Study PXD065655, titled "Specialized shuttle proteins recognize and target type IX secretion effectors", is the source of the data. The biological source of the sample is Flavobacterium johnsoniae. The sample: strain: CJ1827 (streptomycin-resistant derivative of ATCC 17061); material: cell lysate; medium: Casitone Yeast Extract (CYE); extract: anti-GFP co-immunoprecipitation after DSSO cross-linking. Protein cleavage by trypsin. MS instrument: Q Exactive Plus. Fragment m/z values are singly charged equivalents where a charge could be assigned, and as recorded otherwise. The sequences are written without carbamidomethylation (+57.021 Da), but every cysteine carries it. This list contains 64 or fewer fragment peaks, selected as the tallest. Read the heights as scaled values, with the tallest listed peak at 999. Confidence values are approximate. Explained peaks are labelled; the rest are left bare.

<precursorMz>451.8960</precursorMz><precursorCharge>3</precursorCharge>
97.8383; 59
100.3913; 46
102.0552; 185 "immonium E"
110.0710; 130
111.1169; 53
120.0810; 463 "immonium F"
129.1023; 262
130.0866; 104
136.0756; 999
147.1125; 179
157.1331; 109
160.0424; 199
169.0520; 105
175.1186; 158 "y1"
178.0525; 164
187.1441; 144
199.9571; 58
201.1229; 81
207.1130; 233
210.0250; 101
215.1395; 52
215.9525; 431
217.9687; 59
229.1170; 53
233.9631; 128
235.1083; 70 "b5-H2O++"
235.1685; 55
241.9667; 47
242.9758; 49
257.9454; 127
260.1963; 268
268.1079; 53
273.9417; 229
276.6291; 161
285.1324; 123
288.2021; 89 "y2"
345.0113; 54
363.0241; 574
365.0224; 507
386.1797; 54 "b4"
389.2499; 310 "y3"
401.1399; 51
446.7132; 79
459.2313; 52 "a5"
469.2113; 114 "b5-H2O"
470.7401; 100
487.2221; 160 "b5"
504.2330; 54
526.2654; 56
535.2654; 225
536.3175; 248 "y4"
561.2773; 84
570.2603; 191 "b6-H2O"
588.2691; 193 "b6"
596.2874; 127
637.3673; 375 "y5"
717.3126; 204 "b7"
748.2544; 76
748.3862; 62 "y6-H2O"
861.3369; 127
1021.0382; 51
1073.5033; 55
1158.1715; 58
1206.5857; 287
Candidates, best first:
  RGS[Formyl]GTTETFTIR - low
  [Formyl]-RGSGTTETFTIR - very low
Too few site-determining ions to place the modification firmly.